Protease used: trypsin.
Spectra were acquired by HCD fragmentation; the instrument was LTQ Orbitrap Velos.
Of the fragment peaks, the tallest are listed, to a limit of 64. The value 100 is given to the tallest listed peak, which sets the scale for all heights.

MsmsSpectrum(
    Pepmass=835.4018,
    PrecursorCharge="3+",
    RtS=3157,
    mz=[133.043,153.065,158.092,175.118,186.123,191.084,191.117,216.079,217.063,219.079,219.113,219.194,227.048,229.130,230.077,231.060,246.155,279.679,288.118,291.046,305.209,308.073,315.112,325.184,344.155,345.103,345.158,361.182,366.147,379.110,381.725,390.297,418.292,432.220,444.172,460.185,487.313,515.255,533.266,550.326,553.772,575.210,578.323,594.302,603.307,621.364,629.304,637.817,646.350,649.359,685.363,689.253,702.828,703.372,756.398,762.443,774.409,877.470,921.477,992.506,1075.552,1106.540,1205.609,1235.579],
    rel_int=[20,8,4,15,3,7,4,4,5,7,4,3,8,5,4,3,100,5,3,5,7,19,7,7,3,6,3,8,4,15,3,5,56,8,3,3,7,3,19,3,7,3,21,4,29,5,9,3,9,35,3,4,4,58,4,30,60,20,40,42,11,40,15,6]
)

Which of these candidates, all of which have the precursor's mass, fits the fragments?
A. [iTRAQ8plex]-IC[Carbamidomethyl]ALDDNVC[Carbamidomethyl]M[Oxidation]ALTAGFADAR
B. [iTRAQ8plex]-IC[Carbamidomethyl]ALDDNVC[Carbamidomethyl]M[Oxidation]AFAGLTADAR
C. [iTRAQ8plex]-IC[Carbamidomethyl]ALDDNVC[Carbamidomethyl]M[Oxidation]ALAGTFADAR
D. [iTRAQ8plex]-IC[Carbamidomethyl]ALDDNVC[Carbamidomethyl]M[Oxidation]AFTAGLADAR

Answer: B

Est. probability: 99%
Fragment ions: y2 = 246.155, y8 = 774.409, y7 = 703.372, b1 = 418.292, b6 = 992.506, b7 = 1106.540, y9 = 921.477, b3 = 649.359, b4 = 762.443, b2 = 578.323, b5 = 877.470, imm(C(cam)) = 133.043, internal C[Carbamidomethyl]M[Oxidation] = 308.073, y5 = 533.266, internal C[Carbamidomethyl]M[Oxidation]A = 379.110, y1 = 175.118, b8 = 1205.609, y11-CH4SO = 1075.552, y6 = 646.350, y4 = 432.220, y3 = 361.182, intact tag = 305.209, internal M[Oxidation]A = 219.079, internal M[Oxidation]A-CO = 191.084, internal DDN = 345.103, y12-CH4SO = 1235.579, y2-NH3 = 229.130, a1 = 390.297, a3 = 621.364, y1-NH3 = 158.092, internal AF-CO = 191.117, internal DN = 230.077, y8-H2O = 756.398, internal AF = 219.113, internal M[Oxidation]AF = 366.147, internal C[Carbamidomethyl]AL = 345.158, y7-H2O = 685.363, internal C[Carbamidomethyl]ALD = 460.185, internal TAD = 288.118, y5-H2O = 515.255, a2 = 550.326, internal DD = 231.060, y3-NH3 = 344.155, internal DDNV = 444.172